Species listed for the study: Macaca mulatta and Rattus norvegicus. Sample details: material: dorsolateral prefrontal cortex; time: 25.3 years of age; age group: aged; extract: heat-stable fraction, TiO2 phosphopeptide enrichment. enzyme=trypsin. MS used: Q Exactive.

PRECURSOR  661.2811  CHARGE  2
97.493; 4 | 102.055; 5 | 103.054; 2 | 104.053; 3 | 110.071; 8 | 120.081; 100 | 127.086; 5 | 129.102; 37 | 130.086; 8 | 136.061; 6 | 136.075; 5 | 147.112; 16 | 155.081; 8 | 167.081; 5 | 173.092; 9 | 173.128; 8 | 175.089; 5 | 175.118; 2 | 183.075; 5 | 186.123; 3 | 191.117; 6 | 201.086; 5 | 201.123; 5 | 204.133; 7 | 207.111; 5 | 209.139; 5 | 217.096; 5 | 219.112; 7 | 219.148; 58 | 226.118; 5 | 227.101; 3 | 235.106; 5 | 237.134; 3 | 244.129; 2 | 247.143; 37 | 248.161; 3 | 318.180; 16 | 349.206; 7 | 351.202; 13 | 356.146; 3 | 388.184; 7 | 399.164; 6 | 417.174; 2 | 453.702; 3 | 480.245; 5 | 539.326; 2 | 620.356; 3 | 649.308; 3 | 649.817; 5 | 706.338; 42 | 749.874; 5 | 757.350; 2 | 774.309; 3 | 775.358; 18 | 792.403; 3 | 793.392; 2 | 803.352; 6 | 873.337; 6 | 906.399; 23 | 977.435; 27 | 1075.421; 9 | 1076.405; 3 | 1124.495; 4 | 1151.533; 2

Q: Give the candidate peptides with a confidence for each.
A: VFAMS(ph)PEEFGK
P(correct): 0.99
Next best: nothing close

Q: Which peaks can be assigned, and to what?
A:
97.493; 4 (none) | 102.055; 5 (imm(E)) | 103.054; 2 (none) | 104.053; 3 (imm(M)) | 110.071; 8 (none) | 120.081; 100 (imm(F)) | 127.086; 5 (none) | 129.102; 37 (y1-H2O) | 130.086; 8 (y1-NH3) | 136.061; 6 (none) | 136.075; 5 (none) | 147.112; 16 (y1) | 155.081; 8 (none) | 167.081; 5 (none) | 173.092; 9 (none) | 173.128; 8 (none) | 175.089; 5 (none) | 175.118; 2 (none) | 183.075; 5 (none) | 186.123; 3 (y2-H2O) | 191.117; 6 (int(FA-CO)) | 201.086; 5 (none) | 201.123; 5 (none) | 204.133; 7 (y2) | 207.111; 5 (none) | 209.139; 5 (none) | 217.096; 5 (none) | 219.112; 7 (int(FA)) | 219.148; 58 (a2) | 226.118; 5 (none) | 227.101; 3 (int(PE)) | 235.106; 5 (none) | 237.134; 3 (none) | 244.129; 2 (none) | 247.143; 37 (b2) | 248.161; 3 (none) | 318.180; 16 (b3) | 349.206; 7 (none) | 351.202; 13 (y3) | 356.146; 3 (int(PEE)) | 388.184; 7 (y7-H3PO4^2) | 399.164; 6 (none) | 417.174; 2 (none) | 453.702; 3 (y8-H3PO4^2) | 480.245; 5 (y4) | 539.326; 2 (none) | 620.356; 3 (none) | 649.308; 3 (none) | 649.817; 5 (none) | 706.338; 42 (y6) | 749.874; 5 (none) | 757.350; 2 (none) | 774.309; 3 (none) | 775.358; 18 (y7-H3PO4) | 792.403; 3 (none) | 793.392; 2 (none) | 803.352; 6 (none) | 873.337; 6 (y7) | 906.399; 23 (y8-H3PO4) | 977.435; 27 (y9-H3PO4) | 1075.421; 9 (y9) | 1076.405; 3 (none) | 1124.495; 4 (y10-H3PO4) | 1151.533; 2 (none)

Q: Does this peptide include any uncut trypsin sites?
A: Zero missed sites.

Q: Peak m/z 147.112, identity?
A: The peak at m/z 147.112 is assigned to y1, which represents the last residue (K), charge 1+.

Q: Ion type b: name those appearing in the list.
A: b2 and b3.